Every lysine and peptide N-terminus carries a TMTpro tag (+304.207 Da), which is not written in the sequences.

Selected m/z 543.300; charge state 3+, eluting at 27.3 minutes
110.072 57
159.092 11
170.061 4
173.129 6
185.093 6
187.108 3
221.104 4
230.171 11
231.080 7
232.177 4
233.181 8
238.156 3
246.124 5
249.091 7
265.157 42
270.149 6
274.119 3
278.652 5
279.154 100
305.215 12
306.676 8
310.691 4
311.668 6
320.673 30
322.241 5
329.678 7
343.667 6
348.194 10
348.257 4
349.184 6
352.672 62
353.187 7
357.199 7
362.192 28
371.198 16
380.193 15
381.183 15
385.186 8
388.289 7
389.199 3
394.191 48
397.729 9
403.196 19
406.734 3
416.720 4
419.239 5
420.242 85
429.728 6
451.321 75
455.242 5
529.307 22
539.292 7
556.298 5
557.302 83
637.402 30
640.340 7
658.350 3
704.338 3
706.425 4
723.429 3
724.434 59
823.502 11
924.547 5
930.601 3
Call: DHM(ox)TVSWK
P(correct): 0.99
Other candidates: nothing close
Mods: oxidation on M3; Explained intensity: 70%; Cleavages seen: 7 of 7; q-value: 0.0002; Protein match: Titin (Ttn, A2ASS6); Position in protein: 21291-21298; Species: Mus musculus; Neutral mass: 1626.878 Da
Peak identities: {"Imm-H": 110.072, "Imm-W": 159.092, "int. VS": 187.108, "int. M(ox)T-H2O": 231.080, "int. SW-CO": 246.124, "int. M(ox)T": 249.091, "b2-H2O++": 270.149, "int. SW": 274.119, "b2++": 279.154, "tag ion": 305.215, "y2-NH3++": 310.691, "b3-H2O++": 343.667, "b3++": 352.672, "b4-H2O++": 394.191, "b4++": 403.196, "b1": 420.242, "y1": 451.321, "a2": 529.307, "b2-H2O": 539.292, "b2": 557.302, "y2": 637.402, "b3-CH4SO": 640.340, "b3": 704.338, "y3-H2O": 706.425, "y3": 724.434, "y4": 823.502, "y5": 924.547}

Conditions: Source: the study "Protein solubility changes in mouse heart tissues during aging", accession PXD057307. Sample source (organism): Mus musculus. Recorded for this sample: material: heart tissue; fraction: 40. Digestion enzyme: trypsin. The instrument was Q Exactive HF, and the fragmentation method was HCD.